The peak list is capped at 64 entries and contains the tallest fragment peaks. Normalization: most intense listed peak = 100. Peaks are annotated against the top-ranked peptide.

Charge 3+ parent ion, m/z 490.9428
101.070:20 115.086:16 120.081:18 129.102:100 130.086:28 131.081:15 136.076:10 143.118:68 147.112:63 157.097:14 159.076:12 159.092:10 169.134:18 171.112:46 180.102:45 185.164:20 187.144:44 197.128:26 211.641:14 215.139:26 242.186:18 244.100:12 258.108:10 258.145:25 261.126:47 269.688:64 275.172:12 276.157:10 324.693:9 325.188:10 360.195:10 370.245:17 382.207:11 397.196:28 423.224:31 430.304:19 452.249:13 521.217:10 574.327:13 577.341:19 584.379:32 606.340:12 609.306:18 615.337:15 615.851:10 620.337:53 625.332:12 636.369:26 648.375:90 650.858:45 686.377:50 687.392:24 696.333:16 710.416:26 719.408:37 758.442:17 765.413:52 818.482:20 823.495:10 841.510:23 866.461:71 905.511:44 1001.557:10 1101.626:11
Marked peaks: 101.070 -> immonium Q, 129.102 -> y1-H2O, 130.086 -> y1-NH3, 143.118 -> a2, 147.112 -> y1, 171.112 -> b2, 258.108 -> int(AAD), 258.145 -> y2-NH3, 275.172 -> y2, 452.249 -> b5-H2O, 574.327 -> y5, 606.340 -> y11-H2O^2+, 615.337 -> y11^2+, 650.858 -> y12^2+, 686.377 -> y13^2+, 687.392 -> y6, 758.442 -> y7, 1001.557 -> y9
Interpretation: VAADIDKALEVAQK (confident, 99%)
Intensity explained: 33%
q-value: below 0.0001
Observed mass: 1469.807 Da

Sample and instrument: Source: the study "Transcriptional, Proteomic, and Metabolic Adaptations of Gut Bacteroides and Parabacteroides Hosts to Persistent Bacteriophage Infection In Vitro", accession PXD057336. Cleavage enzyme: trypsin. Instrument used: Orbitrap Exploris 480. Fragmentation used: HCD.